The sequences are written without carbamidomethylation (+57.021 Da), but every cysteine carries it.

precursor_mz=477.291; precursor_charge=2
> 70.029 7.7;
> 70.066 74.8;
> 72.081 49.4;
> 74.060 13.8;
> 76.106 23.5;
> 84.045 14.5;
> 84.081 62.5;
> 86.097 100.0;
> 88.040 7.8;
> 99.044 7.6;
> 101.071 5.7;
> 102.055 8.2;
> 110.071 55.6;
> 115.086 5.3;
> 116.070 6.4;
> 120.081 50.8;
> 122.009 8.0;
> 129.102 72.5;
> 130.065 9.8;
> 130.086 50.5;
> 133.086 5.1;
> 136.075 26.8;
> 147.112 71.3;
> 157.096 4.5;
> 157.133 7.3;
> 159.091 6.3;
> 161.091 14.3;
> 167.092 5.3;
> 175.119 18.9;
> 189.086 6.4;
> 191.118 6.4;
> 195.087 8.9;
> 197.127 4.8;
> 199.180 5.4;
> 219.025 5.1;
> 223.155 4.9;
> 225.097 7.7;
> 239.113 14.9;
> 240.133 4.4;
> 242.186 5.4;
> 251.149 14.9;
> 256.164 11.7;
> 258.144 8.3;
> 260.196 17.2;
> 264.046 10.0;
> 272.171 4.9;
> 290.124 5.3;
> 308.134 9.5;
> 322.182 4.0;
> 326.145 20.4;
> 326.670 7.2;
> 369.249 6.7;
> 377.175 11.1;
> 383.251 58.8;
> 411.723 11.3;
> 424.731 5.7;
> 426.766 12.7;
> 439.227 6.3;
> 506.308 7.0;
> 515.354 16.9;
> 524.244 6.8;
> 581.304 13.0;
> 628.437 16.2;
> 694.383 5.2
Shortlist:
1. TSHLAALLK (very strong)
Modified residues: none; Molecular formula: C43H76N12O12; Calculated mass: 952.5706 Da; Order not fixed by the main ion series: none
Peak annotations:
74.060 a1
84.081 imm K-NH3
86.097 imm L/I
110.071 imm H
129.102 y1-H2O
130.086 y1-NH3
147.112 y1
161.091 a2
189.086 b2
223.155 int HL-CO
225.097 int SH
242.186 y2-H2O
251.149 int HL
256.164 int LAA
260.196 y2
308.134 b3-H2O
326.145 b3
369.249 int LAAL
383.251 y7++
426.766 y8++
439.227 b4
515.354 y5
581.304 b6
628.437 y6
694.383 b7

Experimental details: Organism of origin: Homo sapiens. Conditions of this sample: strain: SNU175. Protease used: trypsin. Fragmentation | HCD.